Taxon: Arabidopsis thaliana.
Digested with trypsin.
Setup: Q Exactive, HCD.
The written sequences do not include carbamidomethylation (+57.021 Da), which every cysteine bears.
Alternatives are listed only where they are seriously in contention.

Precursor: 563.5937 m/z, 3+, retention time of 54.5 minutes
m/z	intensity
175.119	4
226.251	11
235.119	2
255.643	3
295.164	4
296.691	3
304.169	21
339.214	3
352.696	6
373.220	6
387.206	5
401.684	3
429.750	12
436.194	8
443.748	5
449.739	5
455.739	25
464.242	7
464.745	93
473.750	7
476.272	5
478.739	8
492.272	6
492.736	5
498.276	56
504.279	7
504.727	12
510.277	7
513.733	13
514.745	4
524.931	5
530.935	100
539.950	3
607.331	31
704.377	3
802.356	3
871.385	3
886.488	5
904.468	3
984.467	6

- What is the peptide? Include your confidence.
  RLS[+79.9663]HLDS[+79.9663]IPHTPR (0.99)

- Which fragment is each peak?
  530.935	prec-98^3
607.331	y5
304.169	y5^2
436.194	b7-98^2
510.277	y4
984.467	b8-98
492.272	y4-18
352.696	b6-98^2
373.220	y3
476.272	b4-98
492.736	b8-98^2
295.164	y5-18^2
175.119	y1
904.468	y8-98
802.356	b6
871.385	b7-98
704.377	b6-98
255.643	y4^2
401.684	b6^2
339.214	b3-98
235.119	int(PH)

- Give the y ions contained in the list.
  y1, y3, y4 and y5.

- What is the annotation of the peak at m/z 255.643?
  m/z 255.643 is labelled y4^2, which refers to the last 4 residues (HTPR), charge 2+.

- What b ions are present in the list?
  b6.

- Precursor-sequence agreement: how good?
  The theoretical m/z is 563.5938, which gives an error of -0.2 ppm.